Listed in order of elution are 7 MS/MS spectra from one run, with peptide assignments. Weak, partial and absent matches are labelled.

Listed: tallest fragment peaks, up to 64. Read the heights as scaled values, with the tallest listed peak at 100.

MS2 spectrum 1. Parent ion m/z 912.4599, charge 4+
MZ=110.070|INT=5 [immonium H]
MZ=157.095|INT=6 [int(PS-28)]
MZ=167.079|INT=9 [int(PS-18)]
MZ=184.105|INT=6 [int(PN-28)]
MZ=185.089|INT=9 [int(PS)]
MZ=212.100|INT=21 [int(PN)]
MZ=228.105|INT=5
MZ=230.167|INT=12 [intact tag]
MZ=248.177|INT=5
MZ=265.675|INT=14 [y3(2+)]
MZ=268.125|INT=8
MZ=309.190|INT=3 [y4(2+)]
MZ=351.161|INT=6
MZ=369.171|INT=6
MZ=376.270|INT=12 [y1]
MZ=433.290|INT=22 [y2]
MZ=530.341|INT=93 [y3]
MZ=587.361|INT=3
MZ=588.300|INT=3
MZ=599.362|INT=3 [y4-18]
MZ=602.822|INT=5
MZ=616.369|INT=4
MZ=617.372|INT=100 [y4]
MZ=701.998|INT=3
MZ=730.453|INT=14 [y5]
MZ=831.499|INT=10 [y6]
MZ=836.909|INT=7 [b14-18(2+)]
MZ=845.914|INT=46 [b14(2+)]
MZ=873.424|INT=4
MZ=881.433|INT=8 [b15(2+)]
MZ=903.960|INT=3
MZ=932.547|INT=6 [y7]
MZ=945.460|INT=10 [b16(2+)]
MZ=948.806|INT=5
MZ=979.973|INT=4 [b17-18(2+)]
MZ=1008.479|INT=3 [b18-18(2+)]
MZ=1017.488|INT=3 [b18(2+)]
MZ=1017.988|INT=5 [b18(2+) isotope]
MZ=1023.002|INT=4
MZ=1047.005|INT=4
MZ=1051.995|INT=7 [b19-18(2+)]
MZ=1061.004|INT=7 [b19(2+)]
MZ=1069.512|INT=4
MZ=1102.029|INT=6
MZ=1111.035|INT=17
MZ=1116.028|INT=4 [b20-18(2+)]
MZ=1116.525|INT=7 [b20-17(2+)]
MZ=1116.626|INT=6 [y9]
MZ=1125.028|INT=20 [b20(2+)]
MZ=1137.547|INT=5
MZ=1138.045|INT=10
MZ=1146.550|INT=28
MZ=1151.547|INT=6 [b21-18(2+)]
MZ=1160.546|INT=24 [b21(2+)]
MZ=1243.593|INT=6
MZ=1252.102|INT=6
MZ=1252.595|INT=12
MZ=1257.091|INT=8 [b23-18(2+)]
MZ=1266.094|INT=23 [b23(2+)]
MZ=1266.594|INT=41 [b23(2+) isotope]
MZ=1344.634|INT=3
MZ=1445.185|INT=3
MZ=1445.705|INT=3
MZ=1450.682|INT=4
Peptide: ELEDLVRREHANIDAQSGSQAPNPSTTISPGK[+229.1629]
Confidence in the match: good
Also possible: none
Mods: a TMT 6/10/11-plex tag on K32
Chemical formula: C150[13C]4H253N46[15N]O55

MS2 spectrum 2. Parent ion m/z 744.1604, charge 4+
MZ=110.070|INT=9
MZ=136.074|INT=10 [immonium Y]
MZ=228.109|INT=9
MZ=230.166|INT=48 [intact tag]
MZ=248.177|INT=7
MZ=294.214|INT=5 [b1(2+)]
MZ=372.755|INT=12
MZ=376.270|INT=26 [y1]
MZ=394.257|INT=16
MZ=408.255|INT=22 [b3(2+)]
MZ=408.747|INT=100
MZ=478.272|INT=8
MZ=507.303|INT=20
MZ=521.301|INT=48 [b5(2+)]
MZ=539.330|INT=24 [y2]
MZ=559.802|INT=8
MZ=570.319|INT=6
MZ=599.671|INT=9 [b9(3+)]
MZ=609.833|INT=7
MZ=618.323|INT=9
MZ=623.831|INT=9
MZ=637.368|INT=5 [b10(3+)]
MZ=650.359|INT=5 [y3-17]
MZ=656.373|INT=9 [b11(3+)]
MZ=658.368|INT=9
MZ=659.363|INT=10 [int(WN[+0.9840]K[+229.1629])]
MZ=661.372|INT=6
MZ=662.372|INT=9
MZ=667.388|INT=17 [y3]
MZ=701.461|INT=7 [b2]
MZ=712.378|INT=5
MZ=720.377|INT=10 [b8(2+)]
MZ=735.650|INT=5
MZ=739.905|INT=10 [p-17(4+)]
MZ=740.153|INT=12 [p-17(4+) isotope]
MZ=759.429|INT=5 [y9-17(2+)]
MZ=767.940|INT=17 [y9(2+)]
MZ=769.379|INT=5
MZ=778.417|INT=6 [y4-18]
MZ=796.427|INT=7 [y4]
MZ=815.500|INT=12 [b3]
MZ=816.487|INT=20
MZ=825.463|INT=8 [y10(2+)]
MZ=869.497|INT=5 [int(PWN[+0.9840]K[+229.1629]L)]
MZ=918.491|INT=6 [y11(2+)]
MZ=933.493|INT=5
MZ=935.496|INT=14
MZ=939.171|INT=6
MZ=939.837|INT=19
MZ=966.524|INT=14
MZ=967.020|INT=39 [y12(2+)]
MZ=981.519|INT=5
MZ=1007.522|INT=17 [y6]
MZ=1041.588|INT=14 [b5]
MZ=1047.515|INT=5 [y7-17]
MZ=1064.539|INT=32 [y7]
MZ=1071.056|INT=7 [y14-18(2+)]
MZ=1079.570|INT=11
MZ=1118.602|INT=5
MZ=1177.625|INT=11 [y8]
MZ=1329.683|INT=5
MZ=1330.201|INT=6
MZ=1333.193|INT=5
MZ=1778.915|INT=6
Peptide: [+229.1629]-K[+229.1629]NNPEPWN[+0.9840]K[+229.1629]LGPNEQYK[+229.1629]
Confidence in the match: firm
Also possible: none
Mods: a TMT 6/10/11-plex tag on the N-terminus, a TMT 6/10/11-plex tag on K1, deamidation on N8, a TMT 6/10/11-plex tag on K9 and a TMT 6/10/11-plex tag on K17
Chemical formula: C124[13C]16H217N29[15N]4O37

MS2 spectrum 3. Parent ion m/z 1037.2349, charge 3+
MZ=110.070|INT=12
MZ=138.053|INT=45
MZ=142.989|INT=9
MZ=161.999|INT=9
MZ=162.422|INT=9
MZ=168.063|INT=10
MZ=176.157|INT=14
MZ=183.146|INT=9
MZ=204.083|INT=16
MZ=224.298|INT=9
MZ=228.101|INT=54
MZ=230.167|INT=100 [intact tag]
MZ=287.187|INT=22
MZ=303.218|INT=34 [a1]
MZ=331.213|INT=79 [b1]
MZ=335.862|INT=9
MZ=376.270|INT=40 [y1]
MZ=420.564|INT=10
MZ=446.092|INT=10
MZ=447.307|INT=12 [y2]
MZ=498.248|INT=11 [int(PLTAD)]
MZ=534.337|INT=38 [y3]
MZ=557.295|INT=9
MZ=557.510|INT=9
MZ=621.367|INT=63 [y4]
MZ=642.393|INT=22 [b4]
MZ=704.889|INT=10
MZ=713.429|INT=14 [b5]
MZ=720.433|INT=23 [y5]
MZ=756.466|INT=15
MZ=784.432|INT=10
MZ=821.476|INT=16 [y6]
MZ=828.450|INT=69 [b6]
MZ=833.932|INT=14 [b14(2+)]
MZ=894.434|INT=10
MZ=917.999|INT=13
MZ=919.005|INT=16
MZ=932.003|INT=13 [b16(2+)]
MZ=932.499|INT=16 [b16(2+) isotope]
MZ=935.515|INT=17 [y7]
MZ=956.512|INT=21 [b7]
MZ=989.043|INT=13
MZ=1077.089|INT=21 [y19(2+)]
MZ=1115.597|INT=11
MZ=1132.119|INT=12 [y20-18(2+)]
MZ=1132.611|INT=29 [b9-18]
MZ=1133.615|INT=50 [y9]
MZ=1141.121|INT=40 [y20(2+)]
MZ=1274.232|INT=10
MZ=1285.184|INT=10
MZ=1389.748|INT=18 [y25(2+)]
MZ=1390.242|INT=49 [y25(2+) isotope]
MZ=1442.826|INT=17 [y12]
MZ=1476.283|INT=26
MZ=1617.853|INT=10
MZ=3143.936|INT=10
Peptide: [+229.1629]-TPLTADQPPTRSTAPVLPTNTVSSAK[+229.1629] picked at isotope +1
Confidence in the match: firm
Also possible: none
Mods: a TMT 6/10/11-plex tag on the N-terminus and a TMT 6/10/11-plex tag on K26
Chemical formula: C130[13C]8H232N34[15N]2O44

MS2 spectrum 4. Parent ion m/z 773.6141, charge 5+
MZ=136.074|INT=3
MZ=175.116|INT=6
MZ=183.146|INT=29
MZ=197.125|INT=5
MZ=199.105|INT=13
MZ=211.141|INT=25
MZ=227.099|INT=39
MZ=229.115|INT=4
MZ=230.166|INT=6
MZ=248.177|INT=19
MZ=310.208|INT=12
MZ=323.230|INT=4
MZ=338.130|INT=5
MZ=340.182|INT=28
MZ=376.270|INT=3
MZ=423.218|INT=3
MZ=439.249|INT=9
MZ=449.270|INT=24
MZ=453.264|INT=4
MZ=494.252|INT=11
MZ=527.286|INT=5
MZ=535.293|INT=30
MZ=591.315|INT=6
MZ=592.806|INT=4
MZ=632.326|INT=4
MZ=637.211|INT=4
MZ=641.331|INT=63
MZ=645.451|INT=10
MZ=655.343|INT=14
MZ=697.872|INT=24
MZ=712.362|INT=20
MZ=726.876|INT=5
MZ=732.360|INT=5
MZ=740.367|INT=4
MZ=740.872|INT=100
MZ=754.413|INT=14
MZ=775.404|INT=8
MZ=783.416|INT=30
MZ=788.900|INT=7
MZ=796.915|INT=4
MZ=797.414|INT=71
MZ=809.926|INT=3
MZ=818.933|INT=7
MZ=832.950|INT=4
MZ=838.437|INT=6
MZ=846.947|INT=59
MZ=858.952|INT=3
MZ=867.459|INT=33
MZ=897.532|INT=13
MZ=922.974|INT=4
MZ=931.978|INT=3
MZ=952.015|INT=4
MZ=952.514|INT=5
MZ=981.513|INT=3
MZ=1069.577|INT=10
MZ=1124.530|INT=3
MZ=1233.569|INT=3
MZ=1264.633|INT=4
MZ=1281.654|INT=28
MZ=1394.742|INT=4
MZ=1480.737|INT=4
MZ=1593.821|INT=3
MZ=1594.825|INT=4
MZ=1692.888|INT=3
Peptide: no reliable match

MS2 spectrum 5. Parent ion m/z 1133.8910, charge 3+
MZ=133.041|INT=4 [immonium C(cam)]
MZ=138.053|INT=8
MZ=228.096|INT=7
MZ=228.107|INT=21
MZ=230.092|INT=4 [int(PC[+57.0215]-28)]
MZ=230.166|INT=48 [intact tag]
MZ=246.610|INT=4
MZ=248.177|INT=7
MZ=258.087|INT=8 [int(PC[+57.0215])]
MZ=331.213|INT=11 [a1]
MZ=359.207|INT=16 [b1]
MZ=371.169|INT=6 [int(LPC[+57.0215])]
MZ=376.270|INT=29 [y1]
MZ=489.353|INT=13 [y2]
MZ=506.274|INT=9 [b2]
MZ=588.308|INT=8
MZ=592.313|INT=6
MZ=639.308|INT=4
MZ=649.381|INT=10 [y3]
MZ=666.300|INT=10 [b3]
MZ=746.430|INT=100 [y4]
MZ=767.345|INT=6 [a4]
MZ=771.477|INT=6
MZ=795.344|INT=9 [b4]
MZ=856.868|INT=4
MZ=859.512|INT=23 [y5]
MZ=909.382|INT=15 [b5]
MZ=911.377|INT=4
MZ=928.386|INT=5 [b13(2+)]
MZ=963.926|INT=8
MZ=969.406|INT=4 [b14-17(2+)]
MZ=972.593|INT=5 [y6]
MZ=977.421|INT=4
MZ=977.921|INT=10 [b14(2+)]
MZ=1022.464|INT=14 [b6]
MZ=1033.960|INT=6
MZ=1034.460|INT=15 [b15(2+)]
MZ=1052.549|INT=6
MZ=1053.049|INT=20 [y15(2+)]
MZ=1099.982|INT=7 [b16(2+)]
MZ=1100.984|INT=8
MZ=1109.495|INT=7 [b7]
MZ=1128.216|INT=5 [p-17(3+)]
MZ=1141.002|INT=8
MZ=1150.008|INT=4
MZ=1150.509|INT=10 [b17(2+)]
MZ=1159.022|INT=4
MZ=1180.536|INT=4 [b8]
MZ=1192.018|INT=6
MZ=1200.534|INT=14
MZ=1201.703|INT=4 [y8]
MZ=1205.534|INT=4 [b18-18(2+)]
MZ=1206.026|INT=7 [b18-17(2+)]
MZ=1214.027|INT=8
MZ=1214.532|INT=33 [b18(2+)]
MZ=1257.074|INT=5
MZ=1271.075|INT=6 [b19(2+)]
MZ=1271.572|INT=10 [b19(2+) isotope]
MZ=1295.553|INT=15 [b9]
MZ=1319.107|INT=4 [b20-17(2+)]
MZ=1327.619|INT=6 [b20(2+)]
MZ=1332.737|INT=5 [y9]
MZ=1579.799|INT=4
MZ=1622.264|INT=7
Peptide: [+229.1629]-EFC[+57.0215]ENLSADC[+57.0215]REN[+0.9840]VIMTQILPC[+57.0215]IK[+229.1629]
Confidence in the match: tentative
Also possible: [+229.1629]-EFC[+57.0215]ENLSADC[+57.0215]RENVIMTQILPC[+57.0215]IK[+229.1629] picked at isotope +1 - speculative

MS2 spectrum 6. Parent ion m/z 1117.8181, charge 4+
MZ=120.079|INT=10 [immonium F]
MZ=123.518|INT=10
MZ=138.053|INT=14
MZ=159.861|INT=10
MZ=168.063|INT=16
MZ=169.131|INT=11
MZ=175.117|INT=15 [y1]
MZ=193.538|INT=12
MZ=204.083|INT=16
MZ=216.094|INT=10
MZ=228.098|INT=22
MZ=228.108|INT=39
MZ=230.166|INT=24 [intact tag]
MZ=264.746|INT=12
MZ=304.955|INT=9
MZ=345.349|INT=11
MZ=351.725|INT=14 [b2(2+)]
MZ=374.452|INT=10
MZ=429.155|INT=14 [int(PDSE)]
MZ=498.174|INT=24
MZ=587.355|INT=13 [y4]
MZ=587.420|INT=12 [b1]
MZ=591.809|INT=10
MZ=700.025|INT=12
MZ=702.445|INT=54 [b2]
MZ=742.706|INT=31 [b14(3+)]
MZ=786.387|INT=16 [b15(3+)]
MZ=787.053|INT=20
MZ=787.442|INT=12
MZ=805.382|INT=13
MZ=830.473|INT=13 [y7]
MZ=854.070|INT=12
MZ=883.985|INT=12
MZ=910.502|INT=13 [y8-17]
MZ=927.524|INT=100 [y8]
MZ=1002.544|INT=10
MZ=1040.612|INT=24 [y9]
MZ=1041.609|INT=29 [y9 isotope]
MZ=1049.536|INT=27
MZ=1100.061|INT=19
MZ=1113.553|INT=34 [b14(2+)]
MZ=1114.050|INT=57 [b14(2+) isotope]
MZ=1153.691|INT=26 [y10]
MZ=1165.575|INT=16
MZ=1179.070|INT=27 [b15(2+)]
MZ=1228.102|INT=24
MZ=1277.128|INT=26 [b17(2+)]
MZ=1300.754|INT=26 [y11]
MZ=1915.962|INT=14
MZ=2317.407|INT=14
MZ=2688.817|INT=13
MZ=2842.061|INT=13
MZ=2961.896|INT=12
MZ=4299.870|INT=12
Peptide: [+229.1629]-K[+229.1629]N[+0.9840]SK[+229.1629]QTSSSEESDEMPVPDSESVFIIPGSVLLWR picked at isotope +1
Confidence in the match: tentative
Also possible: [+229.1629]-K[+229.1629]N[+0.9840]SK[+229.1629]Q[+0.9840]TSSSEESDEMPVPDSESVFIIPGSVLLWR - tentative

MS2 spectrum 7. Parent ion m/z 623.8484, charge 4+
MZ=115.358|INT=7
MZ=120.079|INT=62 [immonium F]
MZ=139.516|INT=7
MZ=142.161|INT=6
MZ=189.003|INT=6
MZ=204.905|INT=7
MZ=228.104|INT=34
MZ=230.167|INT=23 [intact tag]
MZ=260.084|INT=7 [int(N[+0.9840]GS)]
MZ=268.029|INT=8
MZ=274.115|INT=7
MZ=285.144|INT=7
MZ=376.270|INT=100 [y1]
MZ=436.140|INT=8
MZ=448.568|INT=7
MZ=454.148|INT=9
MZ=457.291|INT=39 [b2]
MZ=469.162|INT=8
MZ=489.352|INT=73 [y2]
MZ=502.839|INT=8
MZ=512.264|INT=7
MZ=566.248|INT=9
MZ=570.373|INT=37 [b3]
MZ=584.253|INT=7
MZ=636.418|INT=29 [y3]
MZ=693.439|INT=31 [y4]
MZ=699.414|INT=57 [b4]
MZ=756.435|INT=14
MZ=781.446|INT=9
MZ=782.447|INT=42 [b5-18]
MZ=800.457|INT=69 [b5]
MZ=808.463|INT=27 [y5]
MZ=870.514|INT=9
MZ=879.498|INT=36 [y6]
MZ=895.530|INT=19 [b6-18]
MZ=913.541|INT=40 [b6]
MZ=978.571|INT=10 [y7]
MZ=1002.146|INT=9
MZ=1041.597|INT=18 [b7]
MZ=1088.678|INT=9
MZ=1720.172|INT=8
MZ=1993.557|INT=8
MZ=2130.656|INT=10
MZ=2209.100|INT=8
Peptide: [+229.1629]-NLIETIQTN[+0.9840]GSLVAN[+0.9840]GFLK[+229.1629]
Confidence in the match: good
Also possible: none
Mods: a TMT 6/10/11-plex tag on the N-terminus, deamidation on N9, deamidation on N15 and a TMT 6/10/11-plex tag on K19
Chemical formula: C106[13C]8H188N24[15N]2O35

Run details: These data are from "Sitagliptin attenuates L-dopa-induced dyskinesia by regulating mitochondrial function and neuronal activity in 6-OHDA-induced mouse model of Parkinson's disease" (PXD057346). organism=Mus musculus. Recorded for this sample: run type: fraction series; material: striatum; mixed conditions: vehicle + L-dopa and sitagliptin + L-dopa; fraction: fraction 09. Protease used: trypsin. Which instrument and fragmentation? Orbitrap Exploris 240 and HCD.